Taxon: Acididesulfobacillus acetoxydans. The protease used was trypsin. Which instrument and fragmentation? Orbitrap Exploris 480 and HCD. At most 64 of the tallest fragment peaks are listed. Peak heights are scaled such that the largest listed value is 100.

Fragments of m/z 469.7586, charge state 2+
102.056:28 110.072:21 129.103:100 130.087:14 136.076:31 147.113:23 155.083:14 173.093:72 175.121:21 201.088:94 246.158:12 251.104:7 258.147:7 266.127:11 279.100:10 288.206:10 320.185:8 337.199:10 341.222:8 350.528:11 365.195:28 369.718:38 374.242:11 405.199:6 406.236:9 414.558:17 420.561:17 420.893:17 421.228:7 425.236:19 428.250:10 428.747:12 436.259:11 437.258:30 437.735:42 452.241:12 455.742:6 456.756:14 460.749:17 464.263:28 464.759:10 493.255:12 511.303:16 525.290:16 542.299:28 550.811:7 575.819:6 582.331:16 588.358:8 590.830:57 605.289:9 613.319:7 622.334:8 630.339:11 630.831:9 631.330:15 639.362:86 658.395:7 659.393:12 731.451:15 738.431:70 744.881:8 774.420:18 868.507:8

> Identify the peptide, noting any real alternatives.
AEVGAHVQK 99%

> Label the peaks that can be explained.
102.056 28 E immonium
110.072 21 H immonium
129.103 100 y1-H2O
130.087 14 y1-NH3
136.076 31 ?
147.113 23 y1
155.083 14 ?
173.093 72 a2
175.121 21 ?
201.088 94 b2
246.158 12 ?
251.104 7 ?
258.147 7 y2-NH3
266.127 11 int. GAH
279.100 10 ?
288.206 10 ?
320.185 8 y6++
337.199 10 ?
341.222 8 ?
350.528 11 ?
365.195 28 int. HVQ
369.718 38 y7++
374.242 11 y3
405.199 6 ?
406.236 9 ?
414.558 17 ?
420.561 17 ?
420.893 17 ?
421.228 7 ?
425.236 19 y8-H2O++
428.250 10 ?
428.747 12 ?
436.259 11 ?
437.258 30 ?
437.735 42 ?
452.241 12 ?
455.742 6 ?
456.756 14 ?
460.749 17 ?
464.263 28 ?
464.759 10 ?
493.255 12 ?
511.303 16 y4
525.290 16 ?
542.299 28 ?
550.811 7 ?
575.819 6 ?
582.331 16 ?
588.358 8 ?
590.830 57 ?
605.289 9 ?
613.319 7 ?
622.334 8 y6-NH3
630.339 11 ?
630.831 9 ?
631.330 15 ?
639.362 86 y6
658.395 7 ?
659.393 12 ?
731.451 15 ?
738.431 70 y7
744.881 8 ?
774.420 18 ?
868.507 8 ?

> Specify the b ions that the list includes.
b2.

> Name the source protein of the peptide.
Uncharacterized protein (DEACI_2097, A0A8S0X1H3), residues 46 to 54.

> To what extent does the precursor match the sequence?
Calculation gives m/z 469.7563, hence an error of +4.8 ppm.